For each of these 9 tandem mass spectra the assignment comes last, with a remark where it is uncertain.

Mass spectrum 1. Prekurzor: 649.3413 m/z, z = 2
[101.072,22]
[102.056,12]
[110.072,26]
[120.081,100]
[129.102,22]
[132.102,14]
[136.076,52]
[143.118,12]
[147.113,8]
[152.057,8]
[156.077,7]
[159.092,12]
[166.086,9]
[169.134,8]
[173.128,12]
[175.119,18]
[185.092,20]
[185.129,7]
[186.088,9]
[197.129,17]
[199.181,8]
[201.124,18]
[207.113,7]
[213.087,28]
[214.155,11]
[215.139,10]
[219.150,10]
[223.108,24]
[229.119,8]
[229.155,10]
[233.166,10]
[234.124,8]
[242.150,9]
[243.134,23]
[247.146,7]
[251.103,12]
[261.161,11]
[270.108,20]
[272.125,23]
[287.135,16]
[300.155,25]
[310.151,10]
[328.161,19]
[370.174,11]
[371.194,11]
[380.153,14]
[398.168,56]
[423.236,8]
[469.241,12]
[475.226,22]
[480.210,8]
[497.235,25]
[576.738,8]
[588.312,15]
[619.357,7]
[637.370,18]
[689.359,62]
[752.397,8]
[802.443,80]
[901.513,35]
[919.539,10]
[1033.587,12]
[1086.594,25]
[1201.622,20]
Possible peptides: {"ADIFVDPVLHTA": "70%"}
Fragment annotation: 328.16 y3; 637.37 y6; 752.40 y7; 300.16 b3; 310.15 y3-18; 423.24 y4-18; 619.36 y6-18; 110.07 imm H; 120.08 imm F

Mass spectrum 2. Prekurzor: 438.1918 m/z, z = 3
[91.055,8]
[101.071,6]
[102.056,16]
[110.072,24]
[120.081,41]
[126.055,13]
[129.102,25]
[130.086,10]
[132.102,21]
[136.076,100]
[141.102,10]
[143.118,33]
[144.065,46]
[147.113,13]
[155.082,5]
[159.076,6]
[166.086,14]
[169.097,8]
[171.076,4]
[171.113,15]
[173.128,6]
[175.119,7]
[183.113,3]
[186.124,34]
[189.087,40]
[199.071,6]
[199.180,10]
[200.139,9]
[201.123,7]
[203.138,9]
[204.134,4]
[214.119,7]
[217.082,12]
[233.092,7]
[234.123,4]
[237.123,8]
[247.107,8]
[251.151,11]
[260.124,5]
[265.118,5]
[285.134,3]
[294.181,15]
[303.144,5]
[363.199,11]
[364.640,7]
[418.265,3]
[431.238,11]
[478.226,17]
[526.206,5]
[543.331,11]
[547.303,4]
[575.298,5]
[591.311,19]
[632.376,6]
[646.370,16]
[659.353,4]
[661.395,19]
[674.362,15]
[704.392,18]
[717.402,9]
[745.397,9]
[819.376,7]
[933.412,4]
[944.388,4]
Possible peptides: {"DTYNC(cam)DLHFK": "95%"}
Formula: C57H81N15O19S
Bond coverage: 7 of 9
Order taken from the database: D1-T2, D6-L7
Fragment annotation: 147.11 y1; 294.18 y2; 431.24 y3; 659.35 y5; 819.38 y6; 933.41 y7; 217.08 b2; 129.10 y1-18; 130.09 y1-17; 199.07 b2-18; 189.09 a2; 526.21 internal-C(cam)DLH; 110.07 imm H; 120.08 imm F; 136.08 imm Y

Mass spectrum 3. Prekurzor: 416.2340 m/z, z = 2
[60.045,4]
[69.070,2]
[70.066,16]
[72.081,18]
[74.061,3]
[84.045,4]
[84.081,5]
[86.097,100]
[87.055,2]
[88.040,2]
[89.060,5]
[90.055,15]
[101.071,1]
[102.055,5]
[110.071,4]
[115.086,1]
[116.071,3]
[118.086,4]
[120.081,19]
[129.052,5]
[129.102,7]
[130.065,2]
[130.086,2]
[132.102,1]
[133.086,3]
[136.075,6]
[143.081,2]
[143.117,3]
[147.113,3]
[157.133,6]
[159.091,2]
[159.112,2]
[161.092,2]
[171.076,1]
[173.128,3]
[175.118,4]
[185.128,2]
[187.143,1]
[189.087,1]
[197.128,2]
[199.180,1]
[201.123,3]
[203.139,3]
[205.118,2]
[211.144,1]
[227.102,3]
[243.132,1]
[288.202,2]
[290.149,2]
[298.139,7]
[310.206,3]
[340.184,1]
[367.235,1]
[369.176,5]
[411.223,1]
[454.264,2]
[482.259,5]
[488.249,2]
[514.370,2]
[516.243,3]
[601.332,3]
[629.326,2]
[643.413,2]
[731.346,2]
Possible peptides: {"LPEAAFLA": "70%"}
Fragment annotation: 90.06 y1; 203.14 y2; 211.14 b2; 340.18 b3; 411.22 b4; 482.26 b5; 629.33 b6; 185.13 y2-18; 454.26 a5; 601.33 a6; 115.09 internal-AA-28; 143.08 internal-AA; 227.10 internal-PE; 290.15 internal-AAF; 298.14 internal-PEA; 369.18 internal-PEAA; 516.24 internal-PEAAF; 70.07 imm P; 84.05 imm E-18; 86.10 imm L/I; 102.06 imm E; 120.08 imm F

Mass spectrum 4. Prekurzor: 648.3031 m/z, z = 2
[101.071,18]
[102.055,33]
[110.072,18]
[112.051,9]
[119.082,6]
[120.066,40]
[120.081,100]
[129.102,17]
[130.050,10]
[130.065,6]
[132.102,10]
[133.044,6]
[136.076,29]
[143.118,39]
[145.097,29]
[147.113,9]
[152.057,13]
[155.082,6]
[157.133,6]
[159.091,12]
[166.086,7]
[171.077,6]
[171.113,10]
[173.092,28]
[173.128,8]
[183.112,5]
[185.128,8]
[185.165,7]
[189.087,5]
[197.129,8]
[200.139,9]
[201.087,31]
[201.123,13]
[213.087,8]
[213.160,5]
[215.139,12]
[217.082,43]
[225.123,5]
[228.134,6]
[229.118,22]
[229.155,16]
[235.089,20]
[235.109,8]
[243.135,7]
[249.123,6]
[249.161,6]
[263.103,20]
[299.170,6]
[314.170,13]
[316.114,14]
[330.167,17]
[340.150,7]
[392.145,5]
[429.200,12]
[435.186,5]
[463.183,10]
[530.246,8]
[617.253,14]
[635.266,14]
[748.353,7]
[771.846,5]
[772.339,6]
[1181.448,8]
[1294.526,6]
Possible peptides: {"TAFDEAIAELDT": "99%"}
Formula: C56H86N12O23
Bond coverage: 6 of 11
Order taken from the database: T1-A2, F3-D4, E5-A6, A8-L10
Fragment annotation: 120.07 y1; 235.09 y2; 173.09 b2; 435.19 b4; 635.27 b6; 748.35 b7; 102.06 y1-18; 217.08 y2-18; 330.17 y3-18; 530.25 y5-18; 155.08 b2-18; 617.25 b6-18; 145.10 a2; 157.13 internal-AI-28; 185.13 internal-AI; 201.09 internal-EA; 201.12 internal-LD-28; 215.14 internal-EL-28; 225.12 internal-EL-18; 229.12 internal-LD; 235.11 internal-FD-28; 243.14 internal-EL; 263.10 internal-FD; 314.17 internal-EAI; 316.11 internal-DEA; 392.15 internal-FDE; 429.20 internal-DEAI; 463.18 internal-AFDE; 120.08 imm F

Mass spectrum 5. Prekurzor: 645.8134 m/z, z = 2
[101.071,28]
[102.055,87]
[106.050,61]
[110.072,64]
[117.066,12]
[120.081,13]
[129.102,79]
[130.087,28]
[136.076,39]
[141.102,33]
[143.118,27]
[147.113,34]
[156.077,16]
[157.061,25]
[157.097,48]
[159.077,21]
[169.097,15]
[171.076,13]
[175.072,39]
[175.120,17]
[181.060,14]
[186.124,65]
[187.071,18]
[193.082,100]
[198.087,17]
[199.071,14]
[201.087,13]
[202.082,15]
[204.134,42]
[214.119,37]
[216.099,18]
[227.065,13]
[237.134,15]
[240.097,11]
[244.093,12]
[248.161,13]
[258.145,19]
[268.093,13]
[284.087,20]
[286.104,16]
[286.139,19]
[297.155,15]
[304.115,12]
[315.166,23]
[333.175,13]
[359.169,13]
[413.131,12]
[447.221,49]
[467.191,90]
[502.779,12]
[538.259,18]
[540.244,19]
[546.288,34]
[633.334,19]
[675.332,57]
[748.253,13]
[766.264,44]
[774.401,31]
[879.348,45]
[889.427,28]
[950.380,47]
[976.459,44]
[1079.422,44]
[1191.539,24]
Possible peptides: {"VGGTSDVEVNE(cam)K": "70%"}
Fragment annotation: 147.11 y1; 333.18 y2; 447.22 y3; 546.29 y4; 675.33 y5; 774.40 y6; 889.43 y7; 976.46 y8; 1191.54 y11; 157.10 b2; 214.12 b3; 315.17 b4; 130.09 y1-17; 297.16 b4-18; 129.10 a2; 186.12 a3; 198.09 internal-GGT-18; 216.10 internal-GGT; 286.10 internal-TSD-18; 304.12 internal-TSD; 102.06 imm E

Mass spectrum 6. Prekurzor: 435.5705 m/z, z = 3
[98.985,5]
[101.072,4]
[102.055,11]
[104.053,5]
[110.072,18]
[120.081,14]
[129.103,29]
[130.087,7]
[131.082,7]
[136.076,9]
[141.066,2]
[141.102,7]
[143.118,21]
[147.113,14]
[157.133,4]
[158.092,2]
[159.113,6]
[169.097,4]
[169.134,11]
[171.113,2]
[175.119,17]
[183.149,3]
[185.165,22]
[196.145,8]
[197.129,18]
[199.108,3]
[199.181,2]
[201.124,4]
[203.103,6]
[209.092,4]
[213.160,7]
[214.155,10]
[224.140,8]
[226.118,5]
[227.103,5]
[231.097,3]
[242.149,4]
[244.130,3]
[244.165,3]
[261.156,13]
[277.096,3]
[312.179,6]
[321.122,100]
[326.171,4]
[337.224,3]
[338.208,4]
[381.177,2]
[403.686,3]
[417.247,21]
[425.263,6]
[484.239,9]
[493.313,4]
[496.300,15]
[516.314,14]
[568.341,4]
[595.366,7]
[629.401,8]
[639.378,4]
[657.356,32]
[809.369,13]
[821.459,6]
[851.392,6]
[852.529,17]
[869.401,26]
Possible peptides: {"TPVE(cam)PEVAIHR": "20%", "(cam)-TPVEPEVAIHR": "20%"}
Fragment annotation, assuming the first: 175.12 y1; 312.18 y2; 425.26 y3; 496.30 y4; 595.37 y5; 821.46 y7; 199.11 b2; 484.24 b4; 158.09 y1-17; 171.11 a2; 102.06 imm E; 110.07 imm H

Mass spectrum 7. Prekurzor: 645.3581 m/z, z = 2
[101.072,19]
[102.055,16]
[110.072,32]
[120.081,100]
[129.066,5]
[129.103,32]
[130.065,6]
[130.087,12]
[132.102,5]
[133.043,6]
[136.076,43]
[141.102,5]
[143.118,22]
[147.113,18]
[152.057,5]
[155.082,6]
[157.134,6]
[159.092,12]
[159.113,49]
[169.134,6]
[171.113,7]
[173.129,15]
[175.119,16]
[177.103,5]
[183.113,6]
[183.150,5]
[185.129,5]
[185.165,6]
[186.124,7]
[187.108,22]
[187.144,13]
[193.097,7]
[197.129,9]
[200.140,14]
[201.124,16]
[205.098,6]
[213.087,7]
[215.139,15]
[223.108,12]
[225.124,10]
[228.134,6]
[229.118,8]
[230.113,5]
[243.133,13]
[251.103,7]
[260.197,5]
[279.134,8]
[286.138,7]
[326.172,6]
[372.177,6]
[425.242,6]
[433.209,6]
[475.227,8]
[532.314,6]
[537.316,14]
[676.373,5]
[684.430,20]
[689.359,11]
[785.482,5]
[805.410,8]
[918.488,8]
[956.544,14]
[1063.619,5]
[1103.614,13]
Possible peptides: {"SVFGNTPLDVIK": "99%"}
Formula: C59H96N14O18
Bond coverage: 6 of 11
Protein match: Tricarboxylate transport protein, mitochondrial (Slc25a1, Q8JZU2)
Order taken from the database: S1-V2, G4-N5, P7-V10
Fragment annotation: 147.11 y1; 260.20 y2; 684.43 y6; 785.48 y7; 956.54 y9; 1103.61 y10; 187.11 b2; 129.10 y1-18; 130.09 y1-17; 159.11 a2; 326.17 internal-PLD; 425.24 internal-PLDV; 120.08 imm F

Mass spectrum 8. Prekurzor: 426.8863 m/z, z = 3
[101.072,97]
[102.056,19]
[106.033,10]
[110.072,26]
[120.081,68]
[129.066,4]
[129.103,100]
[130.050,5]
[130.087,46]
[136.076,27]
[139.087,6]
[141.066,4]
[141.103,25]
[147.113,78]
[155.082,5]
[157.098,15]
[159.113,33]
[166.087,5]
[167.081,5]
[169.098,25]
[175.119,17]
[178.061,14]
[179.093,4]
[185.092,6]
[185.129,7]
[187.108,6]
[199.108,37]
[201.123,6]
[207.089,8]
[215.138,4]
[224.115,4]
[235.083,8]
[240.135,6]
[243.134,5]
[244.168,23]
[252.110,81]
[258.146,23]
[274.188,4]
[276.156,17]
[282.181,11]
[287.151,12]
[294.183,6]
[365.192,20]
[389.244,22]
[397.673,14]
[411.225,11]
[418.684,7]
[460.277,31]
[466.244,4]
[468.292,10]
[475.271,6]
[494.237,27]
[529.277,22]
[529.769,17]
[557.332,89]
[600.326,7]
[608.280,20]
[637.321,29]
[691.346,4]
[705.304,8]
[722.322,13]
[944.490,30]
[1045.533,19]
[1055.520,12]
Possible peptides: {"(cam)-GHLENNPALEK": "55%", "GH(cam)LENNPALEK": "20%"}
Fragment annotation, assuming the first: 147.11 y1; 276.16 y2; 389.24 y3; 460.28 y4; 557.33 y5; 252.11 b2; 365.19 b3; 494.24 b4; 608.28 b5; 722.32 b6; 129.10 y1-18; 130.09 y1-17; 258.15 y2-18; 224.12 a2; 466.24 a4; 282.18 internal-PAL; 411.23 internal-PALE; 102.06 imm E; 110.07 imm H

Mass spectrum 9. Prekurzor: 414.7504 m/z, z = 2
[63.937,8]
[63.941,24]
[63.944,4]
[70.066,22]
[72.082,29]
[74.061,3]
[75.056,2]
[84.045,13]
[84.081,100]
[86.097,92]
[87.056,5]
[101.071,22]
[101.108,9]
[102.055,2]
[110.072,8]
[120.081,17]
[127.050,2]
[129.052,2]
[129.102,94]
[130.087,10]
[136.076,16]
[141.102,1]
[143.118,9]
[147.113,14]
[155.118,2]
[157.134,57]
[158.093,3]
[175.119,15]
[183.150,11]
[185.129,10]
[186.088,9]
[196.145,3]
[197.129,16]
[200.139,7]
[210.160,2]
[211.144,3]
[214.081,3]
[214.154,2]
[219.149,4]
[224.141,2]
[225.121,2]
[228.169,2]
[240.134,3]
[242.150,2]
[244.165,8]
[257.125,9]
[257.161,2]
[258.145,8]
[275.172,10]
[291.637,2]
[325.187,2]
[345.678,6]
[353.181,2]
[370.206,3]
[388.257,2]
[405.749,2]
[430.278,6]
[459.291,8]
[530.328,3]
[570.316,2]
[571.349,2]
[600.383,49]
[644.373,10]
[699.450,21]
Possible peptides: {"AINAAIQK": "95%"}
Formula: C36H65N11O11
Bond coverage: 6 of 7
Protein match: Ras GTPase-activating-like protein IQGAP1 (Iqgap1, Q9JKF1)
Order taken from the database: A1-I2
Fragment annotation: 147.11 y1; 275.17 y2; 388.26 y3; 459.29 y4; 530.33 y5; 644.37 y6; 185.13 b2; 370.21 b4; 129.10 y1-18; 130.09 y1-17; 257.16 y2-18; 258.15 y2-17; 353.18 b4-17; 157.13 a2; 405.75 parent-18^2; 257.13 internal-NAA; 84.05 imm Q-17; 84.08 imm K-17; 86.10 imm L/I; 87.06 imm N; 101.07 imm Q; 101.11 imm K

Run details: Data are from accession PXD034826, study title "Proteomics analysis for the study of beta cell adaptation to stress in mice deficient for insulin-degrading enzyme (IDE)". Origin (species): Mus musculus. The protease used was trypsin. The instrument was timsTOF. Where isotope peaks gave a fragment's charge, it was converted to its singly charged m/z.